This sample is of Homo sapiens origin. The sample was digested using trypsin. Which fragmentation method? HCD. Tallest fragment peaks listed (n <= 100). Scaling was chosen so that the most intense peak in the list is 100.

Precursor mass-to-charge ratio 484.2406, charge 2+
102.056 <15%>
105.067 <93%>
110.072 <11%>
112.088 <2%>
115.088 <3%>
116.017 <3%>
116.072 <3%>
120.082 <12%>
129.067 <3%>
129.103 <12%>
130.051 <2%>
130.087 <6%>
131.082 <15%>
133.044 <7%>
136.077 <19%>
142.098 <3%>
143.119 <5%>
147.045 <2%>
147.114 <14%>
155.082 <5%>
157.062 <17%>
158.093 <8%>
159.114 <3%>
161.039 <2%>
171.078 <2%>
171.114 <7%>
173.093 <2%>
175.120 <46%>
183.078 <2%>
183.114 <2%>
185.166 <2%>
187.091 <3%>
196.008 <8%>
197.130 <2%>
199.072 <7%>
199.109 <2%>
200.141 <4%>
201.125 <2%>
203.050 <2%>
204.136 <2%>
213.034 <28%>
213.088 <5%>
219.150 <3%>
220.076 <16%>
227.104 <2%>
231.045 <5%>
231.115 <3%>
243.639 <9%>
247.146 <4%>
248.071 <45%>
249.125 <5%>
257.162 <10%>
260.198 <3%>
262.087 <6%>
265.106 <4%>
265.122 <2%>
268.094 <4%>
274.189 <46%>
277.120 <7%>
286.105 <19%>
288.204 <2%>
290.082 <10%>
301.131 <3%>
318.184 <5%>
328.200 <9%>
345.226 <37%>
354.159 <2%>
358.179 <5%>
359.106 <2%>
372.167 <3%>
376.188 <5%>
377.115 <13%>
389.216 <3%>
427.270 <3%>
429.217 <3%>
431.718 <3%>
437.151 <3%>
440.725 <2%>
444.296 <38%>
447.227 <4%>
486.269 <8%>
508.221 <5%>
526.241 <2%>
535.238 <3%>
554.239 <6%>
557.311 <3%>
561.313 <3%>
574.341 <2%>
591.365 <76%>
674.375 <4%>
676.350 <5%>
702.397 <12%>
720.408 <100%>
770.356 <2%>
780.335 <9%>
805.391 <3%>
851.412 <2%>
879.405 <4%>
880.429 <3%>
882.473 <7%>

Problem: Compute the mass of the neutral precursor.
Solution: 966.467 Da. Working: subtract the proton mass 1.00728 from the m/z, then multiply by 2.

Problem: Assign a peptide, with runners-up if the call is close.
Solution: SC(cam)Q(deam)FVAVR
Assignment confidence: very high, 99%

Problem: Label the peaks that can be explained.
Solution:
112.088 immonium R-NH3
120.082 immonium F
133.044 immonium C(cam)
143.119 internal-VA-CO
158.093 y1-NH3
171.114 internal-VA
175.120 y1
219.150 internal-FV-CO
220.076 a2
247.146 internal-FV
248.071 b2
249.125 internal-Q(deam)F-CO
257.162 y2-NH3
262.087 internal-C(cam)Q(deam)-CO
274.189 y2
277.120 internal-Q(deam)F
290.082 internal-C(cam)Q(deam)
318.184 internal-FVA
328.200 y3-NH3
345.226 y3
359.106 b3-H2O
376.188 internal-Q(deam)FV
377.115 b3
427.270 y4-NH3
437.151 internal-C(cam)Q(deam)F
440.725 y7^2
444.296 y4
447.227 internal-Q(deam)FVA
574.341 y5-NH3
591.365 y5
720.408 y6

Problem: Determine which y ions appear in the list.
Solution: y1, y2, y3, y4, y5, y6 and y7.

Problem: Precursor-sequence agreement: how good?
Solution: The error is +7.6 ppm, given a calculated m/z of 484.2369.

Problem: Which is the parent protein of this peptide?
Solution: Bifunctional glutamate/proline--tRNA ligase (EPRS1, P07814), residues 1376 to 1383.

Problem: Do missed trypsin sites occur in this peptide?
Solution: Zero missed sites.